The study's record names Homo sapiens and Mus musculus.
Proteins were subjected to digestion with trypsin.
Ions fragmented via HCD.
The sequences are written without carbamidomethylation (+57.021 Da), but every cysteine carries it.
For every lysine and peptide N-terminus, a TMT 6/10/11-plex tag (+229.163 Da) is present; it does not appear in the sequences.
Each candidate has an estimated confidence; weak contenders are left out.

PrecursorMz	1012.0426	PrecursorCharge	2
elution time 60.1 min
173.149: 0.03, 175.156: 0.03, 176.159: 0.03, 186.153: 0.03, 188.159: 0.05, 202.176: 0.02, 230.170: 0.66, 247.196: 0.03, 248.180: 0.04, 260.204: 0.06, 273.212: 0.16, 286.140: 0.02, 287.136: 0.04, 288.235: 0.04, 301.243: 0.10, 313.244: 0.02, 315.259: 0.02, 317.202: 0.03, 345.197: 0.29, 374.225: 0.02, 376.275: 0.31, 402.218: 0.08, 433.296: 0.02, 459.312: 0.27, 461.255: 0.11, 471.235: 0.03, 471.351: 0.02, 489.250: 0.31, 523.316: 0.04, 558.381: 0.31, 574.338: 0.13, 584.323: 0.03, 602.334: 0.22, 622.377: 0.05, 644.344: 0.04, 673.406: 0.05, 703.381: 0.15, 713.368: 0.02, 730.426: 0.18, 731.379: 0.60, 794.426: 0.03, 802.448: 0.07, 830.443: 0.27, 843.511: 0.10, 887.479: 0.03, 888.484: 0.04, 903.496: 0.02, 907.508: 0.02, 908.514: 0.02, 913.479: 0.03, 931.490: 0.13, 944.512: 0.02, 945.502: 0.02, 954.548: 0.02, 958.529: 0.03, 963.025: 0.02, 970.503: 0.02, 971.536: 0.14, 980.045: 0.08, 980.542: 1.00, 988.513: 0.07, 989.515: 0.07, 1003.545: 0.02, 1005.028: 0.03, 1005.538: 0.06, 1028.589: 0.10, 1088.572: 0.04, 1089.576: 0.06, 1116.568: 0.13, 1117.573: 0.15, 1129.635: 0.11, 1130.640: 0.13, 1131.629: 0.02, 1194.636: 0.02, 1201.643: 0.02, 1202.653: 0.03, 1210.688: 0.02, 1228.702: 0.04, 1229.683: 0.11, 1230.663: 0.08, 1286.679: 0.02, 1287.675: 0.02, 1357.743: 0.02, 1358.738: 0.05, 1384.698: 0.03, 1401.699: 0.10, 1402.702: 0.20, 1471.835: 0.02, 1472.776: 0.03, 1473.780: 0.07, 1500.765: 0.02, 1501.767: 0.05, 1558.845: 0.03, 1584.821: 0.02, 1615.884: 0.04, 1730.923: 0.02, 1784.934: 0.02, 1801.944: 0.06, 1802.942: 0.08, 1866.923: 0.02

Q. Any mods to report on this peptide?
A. Yes, this peptide carries oxidation on M14.

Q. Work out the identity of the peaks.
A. 376.275 (y(1) +K), 523.316 (y(2) +M(ox)), 622.377 (y(3) +V), 794.426 (y(5) +GD), 907.508 (y(6) +L), 345.197 (b(1) +D), 402.218 (b(2) +G), 489.250 (b(3) +S), 602.334 (b(4) +L), 731.379 (b(5) +E), 830.443 (b(6) +V), 931.490 (b(7) +T), 988.513 (b(8) +G), 1116.568 (b(9) +Q), 1286.679 (b(11) +LG), 1401.699 (b(12) +D), 1500.765 (b(13) +V), 459.312 (y(2)-64), 558.381 (y(3)-64), 673.406 (y(4)-64), 730.426 (y(5)-64), 843.511 (y(6)-64), 1028.589 (y(8)-64), 1129.635 (y(9)-64), 1228.702 (y(10)-64), 1357.743 (y(11)-64), 471.235 (b(3)-18), 584.323 (b(4)-18), 713.368 (b(5)-18), 913.479 (b(7)-18), 970.503 (b(8)-18), 317.202 (a(1)), 374.225 (a(2)), 461.255 (a(3)), 574.338 (a(4)), 703.381 (a(5)), 802.448 (a(6)), 903.496 (a(7)), 1088.572 (a(9)), 1472.776 (a(13)), 980.045 (precursor-64^2+), 286.140 (internal LGD), 287.136 (internal TGQ), 230.170 (tag ion), 908.514 (y(6) isotope), 989.515 (b(8) isotope), 1089.576 (a(9) isotope), 1117.573 (b(9) isotope), 1130.640 (y(9)-64 isotope), 1287.675 (b(11) isotope)

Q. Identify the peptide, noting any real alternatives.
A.
1. DGSLEVTGQLGDVM(ox)K (0.99)